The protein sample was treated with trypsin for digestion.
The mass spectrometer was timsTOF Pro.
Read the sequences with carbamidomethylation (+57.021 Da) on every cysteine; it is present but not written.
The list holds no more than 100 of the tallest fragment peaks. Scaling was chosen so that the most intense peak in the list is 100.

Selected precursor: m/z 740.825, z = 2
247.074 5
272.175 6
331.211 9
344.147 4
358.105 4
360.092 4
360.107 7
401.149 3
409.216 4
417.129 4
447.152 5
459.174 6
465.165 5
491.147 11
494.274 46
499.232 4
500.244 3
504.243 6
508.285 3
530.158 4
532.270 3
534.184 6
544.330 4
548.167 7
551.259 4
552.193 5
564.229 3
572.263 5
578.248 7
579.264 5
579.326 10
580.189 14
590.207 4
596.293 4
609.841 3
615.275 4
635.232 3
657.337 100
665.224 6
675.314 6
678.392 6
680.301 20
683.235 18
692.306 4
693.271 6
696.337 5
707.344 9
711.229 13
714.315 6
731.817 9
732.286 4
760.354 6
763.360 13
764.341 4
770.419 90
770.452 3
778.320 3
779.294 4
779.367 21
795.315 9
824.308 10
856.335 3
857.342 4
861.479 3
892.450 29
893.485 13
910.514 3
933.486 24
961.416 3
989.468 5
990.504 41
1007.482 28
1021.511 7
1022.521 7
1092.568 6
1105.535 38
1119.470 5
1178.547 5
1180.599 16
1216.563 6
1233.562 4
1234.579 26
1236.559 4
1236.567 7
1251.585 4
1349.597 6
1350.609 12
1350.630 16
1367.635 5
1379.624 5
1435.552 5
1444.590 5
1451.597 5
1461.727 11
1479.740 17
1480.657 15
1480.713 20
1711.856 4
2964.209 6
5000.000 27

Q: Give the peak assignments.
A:
331.21: y3+ +VGR
494.27: y4+ +Y
657.34: y5+ +Y
770.42: y6+ +L
933.49: y7+ +Y
990.50: y8+ +G
1105.54: y9+ +D
1234.58: y10+ +E
1349.60: y11+ +D
675.31: y11++
247.07: b2+ +MD
491.15: b4+ +ED
548.17: b5+ +G
711.23: b6+ +Y
824.31: b7+ +L
1216.56: y10-H2O+
358.11: b3-H2O+
530.16: b5-H2O+
683.24: a6+
731.82: precursor-H2O++
360.11: internal DED
417.13: internal DEDG
465.17: internal EDGY

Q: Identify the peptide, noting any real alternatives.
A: MDEDGYLYYVGR, probability 0.99

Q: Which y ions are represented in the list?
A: y3, y4, y5, y6, y7, y8, y9, y10 and y11.